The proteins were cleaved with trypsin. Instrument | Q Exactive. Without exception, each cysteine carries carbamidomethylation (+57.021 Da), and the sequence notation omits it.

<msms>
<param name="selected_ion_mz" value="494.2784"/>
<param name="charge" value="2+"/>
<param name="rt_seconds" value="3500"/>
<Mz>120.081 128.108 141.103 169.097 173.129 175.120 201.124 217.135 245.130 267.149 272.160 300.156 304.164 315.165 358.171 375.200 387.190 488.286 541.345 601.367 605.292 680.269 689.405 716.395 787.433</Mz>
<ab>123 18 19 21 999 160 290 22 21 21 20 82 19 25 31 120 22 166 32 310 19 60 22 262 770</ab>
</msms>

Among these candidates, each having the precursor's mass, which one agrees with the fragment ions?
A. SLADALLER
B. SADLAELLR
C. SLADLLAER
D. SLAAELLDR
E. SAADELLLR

Pick C, SLADLLAER. The b and y ions that match come to 8 for A, 3 for B, 10 for C, 5 for D and 1 for E.

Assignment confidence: very strong
Interpreted peaks:
a2 173.129
y1 175.120
b2 201.124
b3 272.160
internal-LAD 300.156
y2 304.164
y3-NH3 358.171
y3 375.200
b4 387.190
y4 488.286
y5 601.367
y6 716.395
y7 787.433